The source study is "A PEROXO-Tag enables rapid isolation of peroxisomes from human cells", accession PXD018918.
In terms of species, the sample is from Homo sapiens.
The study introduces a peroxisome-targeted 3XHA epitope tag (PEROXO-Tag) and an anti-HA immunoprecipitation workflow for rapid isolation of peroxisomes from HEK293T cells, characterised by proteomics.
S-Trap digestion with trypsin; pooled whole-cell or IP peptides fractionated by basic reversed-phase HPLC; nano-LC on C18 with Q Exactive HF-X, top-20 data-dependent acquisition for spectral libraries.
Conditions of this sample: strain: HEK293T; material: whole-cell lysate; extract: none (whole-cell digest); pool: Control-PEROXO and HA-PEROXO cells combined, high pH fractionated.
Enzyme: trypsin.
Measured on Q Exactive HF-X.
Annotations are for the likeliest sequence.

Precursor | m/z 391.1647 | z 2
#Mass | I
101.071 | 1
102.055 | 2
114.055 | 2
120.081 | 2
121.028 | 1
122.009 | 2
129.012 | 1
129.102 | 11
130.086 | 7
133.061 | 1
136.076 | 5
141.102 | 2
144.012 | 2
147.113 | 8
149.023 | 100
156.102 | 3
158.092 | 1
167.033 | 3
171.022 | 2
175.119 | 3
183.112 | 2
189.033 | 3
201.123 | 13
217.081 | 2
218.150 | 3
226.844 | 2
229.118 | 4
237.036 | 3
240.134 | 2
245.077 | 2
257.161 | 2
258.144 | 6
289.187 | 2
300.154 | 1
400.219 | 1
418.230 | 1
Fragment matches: imm(E) at 102.055; y1-H2O at 129.102; y1-NH3 at 130.086; y1 at 147.113; y2-NH3 at 201.123; y2 at 218.150; a2 at 237.036; y3 at 289.187; y4-H2O at 400.219; y4 at 418.230
Top hit: DC[+45.9877]VEAAK, strong
PTMs: methylthio (MMTS) blocking on C2 | Calculated mass: 780.3146 Da | Precursor error: +0.3 ppm | Intensity explained: 24% | Bonds covered: 4 of 6 | Source protein: Vigilin (HDLBP, Q00341) | Protein's organism: Homo sapiens